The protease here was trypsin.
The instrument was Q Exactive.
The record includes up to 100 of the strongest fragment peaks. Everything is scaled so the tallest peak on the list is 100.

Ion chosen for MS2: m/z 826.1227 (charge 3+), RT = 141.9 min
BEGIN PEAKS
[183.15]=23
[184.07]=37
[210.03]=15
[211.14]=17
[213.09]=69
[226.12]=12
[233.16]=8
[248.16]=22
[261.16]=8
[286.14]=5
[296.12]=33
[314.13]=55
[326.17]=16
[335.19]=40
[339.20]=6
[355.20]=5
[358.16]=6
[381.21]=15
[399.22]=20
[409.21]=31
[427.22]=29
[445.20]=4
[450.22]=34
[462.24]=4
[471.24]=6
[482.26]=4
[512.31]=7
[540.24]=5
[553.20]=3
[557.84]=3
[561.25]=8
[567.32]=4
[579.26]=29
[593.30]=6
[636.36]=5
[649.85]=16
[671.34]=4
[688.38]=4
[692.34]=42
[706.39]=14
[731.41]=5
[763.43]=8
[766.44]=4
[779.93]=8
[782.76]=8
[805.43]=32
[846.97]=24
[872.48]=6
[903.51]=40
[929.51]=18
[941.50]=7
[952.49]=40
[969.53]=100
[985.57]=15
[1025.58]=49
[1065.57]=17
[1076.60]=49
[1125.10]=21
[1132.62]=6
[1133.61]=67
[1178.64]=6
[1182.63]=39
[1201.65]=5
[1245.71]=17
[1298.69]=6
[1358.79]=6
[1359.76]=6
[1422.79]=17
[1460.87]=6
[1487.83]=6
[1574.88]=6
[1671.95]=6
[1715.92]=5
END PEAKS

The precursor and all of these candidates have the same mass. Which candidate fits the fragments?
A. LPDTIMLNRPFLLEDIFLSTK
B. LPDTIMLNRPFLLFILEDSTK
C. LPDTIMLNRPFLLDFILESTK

Which one? B, LPDTIMLNRPFLLFILEDSTK.

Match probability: 99%
What each peak is:
213.09,int(PD)
1133.61,y19++
314.13,int(PDT)
1025.58,y17++
692.34,y6
952.49,y8
903.51,y15++
335.19,y3
450.22,y4
296.12,int(PDT-H2O)
805.43,y7
409.21,b4-H2O
427.22,b4
579.26,y5
846.97,y14++
183.15,a2
248.16,y2
1125.10,y19-NH3++
399.22,a4
1065.57,y9
211.14,b2
1422.79,y12
649.85,b11++
326.17,b3
706.39,b12++
261.16,int(FL)
233.16,int(FL-CO)
561.25,y5-H2O
358.16,int(LED)
1298.69,b11
471.24,int(ILED)
445.20,int(LEDS)
671.34,b6